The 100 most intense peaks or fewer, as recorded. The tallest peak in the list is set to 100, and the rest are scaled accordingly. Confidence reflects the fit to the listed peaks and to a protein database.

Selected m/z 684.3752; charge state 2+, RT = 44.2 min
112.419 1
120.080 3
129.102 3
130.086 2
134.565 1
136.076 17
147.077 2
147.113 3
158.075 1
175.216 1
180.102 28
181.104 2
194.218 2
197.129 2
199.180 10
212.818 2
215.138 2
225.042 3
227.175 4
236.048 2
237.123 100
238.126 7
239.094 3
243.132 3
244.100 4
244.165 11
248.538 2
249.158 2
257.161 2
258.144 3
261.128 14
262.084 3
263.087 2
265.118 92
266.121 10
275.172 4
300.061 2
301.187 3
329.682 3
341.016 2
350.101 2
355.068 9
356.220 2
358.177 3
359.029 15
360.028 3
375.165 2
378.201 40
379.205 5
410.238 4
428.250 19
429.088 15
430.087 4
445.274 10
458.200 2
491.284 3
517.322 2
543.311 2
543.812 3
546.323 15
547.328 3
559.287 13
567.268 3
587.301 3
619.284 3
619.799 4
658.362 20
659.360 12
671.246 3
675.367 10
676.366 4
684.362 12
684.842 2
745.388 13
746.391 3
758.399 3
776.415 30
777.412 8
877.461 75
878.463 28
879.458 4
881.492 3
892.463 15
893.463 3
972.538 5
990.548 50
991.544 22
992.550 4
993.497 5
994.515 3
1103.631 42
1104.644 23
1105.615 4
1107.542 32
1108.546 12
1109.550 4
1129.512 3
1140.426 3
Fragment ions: 147.113 (y_1 +K) | 275.172 (y_2 +Q) | 445.274 (y_4 +GL) | 546.323 (y_5 +T) | 675.367 (y_6 +E) | 776.415 (y_7 +T) | 877.461 (y_8 +T) | 990.548 (y_9 +L) | 1103.631 (y_10 +L) | 265.118 (b_2 +TY) | 378.201 (b_3 +L) | 491.284 (b_4 +L) | 129.102 (y_1-H2O) | 130.086 (y_1-NH3) | 257.161 (y_2-H2O) | 258.144 (y_2-NH3) | 428.250 (y_4-NH3) | 758.399 (y_7-H2O) | 972.538 (y_9-H2O) | 543.311 (y_10-H2O^2) | 543.812 (y_10-NH3^2) | 237.123 (a_2) | 197.129 (internal LT-H2O) | 199.180 (internal LL-CO) | 215.138 (internal LT) | 227.175 (internal LL) | 136.076 (imm. Y) | 238.126 (a_2 isotope) | 266.121 (b_2 isotope) | 379.205 (b_3 isotope) | 547.328 (y_5 isotope) | 676.366 (y_6 isotope) | 777.412 (y_7 isotope) | 878.463 (y_8 isotope) | 991.544 (y_9 isotope) | 992.550 (y_9 2nd isotope) | 1104.644 (y_10 isotope)
Sequence: TYLLTTETGLQK - 99%
Theoretical neutral mass: 1366.7344 Da
Precursor mass error: +1.1 ppm
Intensity explained: 66%
From protein: Natural cytotoxicity triggering receptor 1 (NCR1, O76036)
Species: Homo sapiens
Precursor neutral mass: 1366.736 Da

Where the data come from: The sample material stems from Homo sapiens. Ions fragmented via HCD.